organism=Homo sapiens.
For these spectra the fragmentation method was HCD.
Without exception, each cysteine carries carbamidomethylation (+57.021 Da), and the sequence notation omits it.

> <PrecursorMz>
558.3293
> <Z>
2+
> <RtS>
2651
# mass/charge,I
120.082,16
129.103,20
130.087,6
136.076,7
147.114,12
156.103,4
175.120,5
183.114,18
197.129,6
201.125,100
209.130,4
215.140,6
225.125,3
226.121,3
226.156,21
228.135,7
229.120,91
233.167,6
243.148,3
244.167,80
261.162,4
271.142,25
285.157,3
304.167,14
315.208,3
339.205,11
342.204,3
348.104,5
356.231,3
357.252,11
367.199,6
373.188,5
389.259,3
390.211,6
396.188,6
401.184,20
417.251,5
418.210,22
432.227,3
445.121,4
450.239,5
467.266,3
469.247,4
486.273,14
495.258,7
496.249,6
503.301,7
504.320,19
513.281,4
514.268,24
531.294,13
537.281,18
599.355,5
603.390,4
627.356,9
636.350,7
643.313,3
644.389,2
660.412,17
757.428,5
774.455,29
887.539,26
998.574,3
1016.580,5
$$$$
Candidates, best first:
* VEINGVFIPK, 99%
Modifications: none | Elemental formula: C53H86N12O14 | Monoisotopic mass: 1114.6386 Da | Mass error: +4.8 ppm | Matched intensity: 69% | Bond coverage: 9 of 9 | Protein match: Cytochrome P450 3A5 (CYP3A5, P20815) | Protein positions: 381-390 | Species: Homo sapiens | Precursor neutral mass: 1114.644 Da | Residues the ladder does not order: none
Ion assignments: 120.08 is imm(F), 129.10 is y1-H2O, 130.09 is y1-NH3, 147.11 is y1, 201.13 is a2, 226.16 is y2-H2O, 228.14 is int. IN, 229.12 is b2, 233.17 is int. FI-CO, 244.17 is y2, 261.16 is int. FI, 271.14 is int. NGV, 285.16 is int. ING, 304.17 is int. GVF, 342.20 is b3, 357.25 is y3, 417.25 is int. GVFI, 418.21 is int. NGVF, 495.26 is b5-H2O, 504.32 is y4, 603.39 is y5, 660.41 is y6, 757.43 is y7-NH3, 774.46 is y7, 887.54 is y8, 998.57 is y9-H2O, 1016.58 is y9